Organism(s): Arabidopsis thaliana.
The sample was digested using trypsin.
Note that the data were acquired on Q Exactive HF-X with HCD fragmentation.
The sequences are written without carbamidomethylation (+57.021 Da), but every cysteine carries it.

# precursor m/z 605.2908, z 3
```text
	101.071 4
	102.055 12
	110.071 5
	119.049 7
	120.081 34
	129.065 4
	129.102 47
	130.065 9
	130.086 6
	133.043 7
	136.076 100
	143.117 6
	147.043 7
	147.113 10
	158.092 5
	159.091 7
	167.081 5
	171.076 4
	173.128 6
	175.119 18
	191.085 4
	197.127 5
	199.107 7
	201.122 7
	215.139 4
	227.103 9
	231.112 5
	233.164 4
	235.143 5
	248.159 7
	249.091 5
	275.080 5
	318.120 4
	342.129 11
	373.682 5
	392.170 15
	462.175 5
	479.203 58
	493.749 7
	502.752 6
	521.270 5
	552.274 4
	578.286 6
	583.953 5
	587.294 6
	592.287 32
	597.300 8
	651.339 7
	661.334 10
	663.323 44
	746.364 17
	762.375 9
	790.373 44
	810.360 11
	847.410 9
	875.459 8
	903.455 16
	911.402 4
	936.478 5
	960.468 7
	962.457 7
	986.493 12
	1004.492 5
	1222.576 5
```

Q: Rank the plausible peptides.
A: LRDEFELTM[+15.9949]ALSGCR
Estimated confidence: very strong, 99%

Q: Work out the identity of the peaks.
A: 102.055 = imm. E | 120.081 = imm. F | 133.043 = imm. C(cam) | 158.092 = y_1-NH3 | 173.128 = int LS-CO | 175.119 = y_1 | 197.127 = int LT-H2O | 201.122 = int LS | 215.139 = int LT | 249.091 = int TM[+15.9949] | 318.120 = y_2-NH3 | 392.170 = y_3 | 462.175 = y_4-NH3 | 479.203 = y_4 | 493.749 = b_8-H2O 2+ | 502.752 = b_8 2+ | 592.287 = y_5 | 661.334 = b_5 | 663.323 = y_6 | 746.364 = y_7-CH4SO | 762.375 = a_6 | 790.373 = b_6 | 810.360 = y_7 | 847.410 = y_8-CH4SO | 875.459 = a_7 | 903.455 = b_7 | 911.402 = y_8 | 986.493 = b_8-H2O | 1222.576 = b_10

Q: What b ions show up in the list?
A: b5, b6, b7, b8 and b10.

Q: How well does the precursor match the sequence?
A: The error is +0.4 ppm, given a calculated m/z of 605.2906.

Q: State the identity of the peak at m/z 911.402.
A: m/z 911.402 represents y_8, namely the last 8 residues (TMALSGCR), charge 1+.